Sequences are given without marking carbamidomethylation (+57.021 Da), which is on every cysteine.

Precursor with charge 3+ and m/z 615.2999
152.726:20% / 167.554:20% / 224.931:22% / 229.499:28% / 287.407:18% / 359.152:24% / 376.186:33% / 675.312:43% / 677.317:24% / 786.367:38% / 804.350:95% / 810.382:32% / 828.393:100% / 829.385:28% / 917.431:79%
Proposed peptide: ENIKDNNVIENNANDK
Estimated confidence: 0.90
Mods: none; Elemental formula: C74H122N24O31; Bond coverage: 5 of 15; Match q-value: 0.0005; Measured neutral mass: 1842.878 Da; Residues the ladder does not order: E1-N7, N11-A13, N14-K16
Peaks accounted for: 376.186: y3, 675.312: y6, 804.350: y7, 810.382: b7-H2O, 828.393: b7, 917.431: y8

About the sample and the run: Biotin labelling (50 µM); streptavidin bead enrichment; SP3 tryptic digestion; nanoLC on HSS-T3 C18 with a 40-min gradient; Orbitrap Exploris 480 positive-mode DDA Top10; label-free quantification in MaxQuant; three technical replicates. Recorded for this sample: organism: Plasmodium falciparum; strain: NF54; extract: streptavidin pull-down of biotinylated proteins; method: nanoLC-MS/MS Orbitrap Exploris 480 DDA positive mode. Digestion of the proteins employed trypsin. For these spectra the fragmentation method was HCD.